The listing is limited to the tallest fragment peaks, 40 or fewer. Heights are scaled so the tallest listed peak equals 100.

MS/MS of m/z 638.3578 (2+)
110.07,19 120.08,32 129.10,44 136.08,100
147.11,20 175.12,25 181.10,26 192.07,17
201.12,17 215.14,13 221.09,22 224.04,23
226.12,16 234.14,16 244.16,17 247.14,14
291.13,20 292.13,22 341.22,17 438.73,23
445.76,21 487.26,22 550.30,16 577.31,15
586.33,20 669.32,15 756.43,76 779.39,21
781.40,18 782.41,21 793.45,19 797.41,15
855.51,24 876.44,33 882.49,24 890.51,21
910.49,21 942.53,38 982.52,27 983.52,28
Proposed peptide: YGLSVGLVSPQR
Probability correct: 0.99
Alternatives: none
PTMs: none
Chemical formula: C57H94N16O17
Calculated mass: 1274.6983 Da
Explained intensity: 33%
Cleavages seen: 7 of 11
Neutral mass: 1274.701 Da
Residues whose order the peaks leave open: Y1-G2, G6-L7, S9-Q11
Assigned peaks: y1 at 175.12, y4 at 487.26, y5 at 586.33, y7 at 756.43, y8 at 855.51, y9 at 942.53, b2 at 221.09, imm Y at 136.08

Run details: Proteolysis: trypsin. Spectra were acquired on Q Exactive HF.